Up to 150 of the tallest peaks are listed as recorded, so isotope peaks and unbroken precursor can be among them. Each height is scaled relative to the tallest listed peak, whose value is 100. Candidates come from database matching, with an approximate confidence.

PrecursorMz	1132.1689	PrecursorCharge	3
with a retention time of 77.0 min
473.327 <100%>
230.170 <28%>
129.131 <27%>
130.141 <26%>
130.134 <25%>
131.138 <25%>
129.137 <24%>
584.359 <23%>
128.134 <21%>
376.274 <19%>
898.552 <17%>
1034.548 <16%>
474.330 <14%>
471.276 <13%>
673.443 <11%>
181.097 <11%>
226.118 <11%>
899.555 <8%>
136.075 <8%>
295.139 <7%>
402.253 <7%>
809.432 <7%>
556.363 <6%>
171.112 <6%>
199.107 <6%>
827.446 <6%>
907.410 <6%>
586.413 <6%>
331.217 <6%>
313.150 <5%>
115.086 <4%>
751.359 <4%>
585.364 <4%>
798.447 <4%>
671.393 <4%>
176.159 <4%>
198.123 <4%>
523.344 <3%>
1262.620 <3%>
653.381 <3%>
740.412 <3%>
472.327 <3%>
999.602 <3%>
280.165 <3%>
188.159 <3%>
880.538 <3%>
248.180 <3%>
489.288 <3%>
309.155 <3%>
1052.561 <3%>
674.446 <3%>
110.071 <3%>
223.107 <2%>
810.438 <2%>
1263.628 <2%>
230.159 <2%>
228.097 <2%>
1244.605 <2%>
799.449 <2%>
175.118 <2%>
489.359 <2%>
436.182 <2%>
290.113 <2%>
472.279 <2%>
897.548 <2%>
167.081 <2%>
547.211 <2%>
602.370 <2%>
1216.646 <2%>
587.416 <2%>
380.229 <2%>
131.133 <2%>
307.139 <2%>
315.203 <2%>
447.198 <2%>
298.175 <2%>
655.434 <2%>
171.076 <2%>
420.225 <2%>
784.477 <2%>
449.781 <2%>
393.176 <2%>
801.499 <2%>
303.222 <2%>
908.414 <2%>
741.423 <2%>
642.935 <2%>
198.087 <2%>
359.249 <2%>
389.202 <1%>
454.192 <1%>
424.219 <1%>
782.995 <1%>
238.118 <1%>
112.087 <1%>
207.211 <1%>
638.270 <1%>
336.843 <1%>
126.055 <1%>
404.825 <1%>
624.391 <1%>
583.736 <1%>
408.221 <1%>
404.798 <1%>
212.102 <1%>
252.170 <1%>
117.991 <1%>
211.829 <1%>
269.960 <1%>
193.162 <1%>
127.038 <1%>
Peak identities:
376.274  y1 +K[TMT6plex]
473.327  y2 +P
586.413  y3 +L
673.443  y4 +S
801.499  y5 +Q
898.552  y6 +P
449.781  y6^2
999.602  y7 +T
1216.646  y9 +GC[Carbamidomethyl]
331.217  b1 +[TMT6plex]-T
402.253  b2 +A
489.288  b3 +S
602.370  b4 +I
359.249  y1-NH3
655.434  y4-H2O
784.477  y5-NH3
880.538  y6-H2O
471.276  b3-H2O
584.359  b4-H2O
671.393  b5-H3PO4
751.359  b5-H2O
303.222  a1
171.112  int PT-CO
181.097  int PT-H2O
198.123  int PQ-CO
199.107  int PT
226.118  int PQ
280.165  int PTV-H2O
295.139  int PQS-H2O
298.175  int PTV
313.150  int PQS
136.075  imm Y
230.170  tag ion
128.134  tag reporter
129.131  tag reporter
129.137  tag reporter
130.134  tag reporter
130.141  tag reporter
131.133  tag reporter
131.138  tag reporter
472.279  b3-H2O iso1
474.330  y2 iso1
585.364  b4-H2O iso1
587.416  y3 iso1
674.446  y4 iso1
899.555  y6 iso1
Best candidate: [TMT6plex]-TASIS[Phospho]SS[Phospho]PSEGT[Phospho]PTVGSYGC[Carbamidomethyl]TPQSLPK[TMT6plex], long shot, 25% / [TMT6plex]-TASIS[Phospho]S[Phospho]S[Phospho]PSEGTPTVGSYGC[Carbamidomethyl]TPQSLPK[TMT6plex], long shot, 20% / [TMT6plex]-TASIS[Phospho]S[Phospho]SPSEGT[Phospho]PTVGSYGC[Carbamidomethyl]TPQSLPK[TMT6plex], long shot, 10% / [TMT6plex]-TASIS[Phospho]SS[Phospho]PSEGTPTVGS[Phospho]YGC[Carbamidomethyl]TPQSLPK[TMT6plex], long shot, 5%
The site of the modification is ambiguous.
Precursor neutral mass: 3393.485 Da

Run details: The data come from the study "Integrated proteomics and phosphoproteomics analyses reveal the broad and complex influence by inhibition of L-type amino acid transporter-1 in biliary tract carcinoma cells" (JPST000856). In terms of species, the sample is from Homo sapiens. The sample: strain: KKU-100; material: biliary tract cancer cells; extract: IMAC phosphopeptide enrichment. Proteolytic enzyme: trypsin. Tandem mass spectra were obtained on Q Exactive.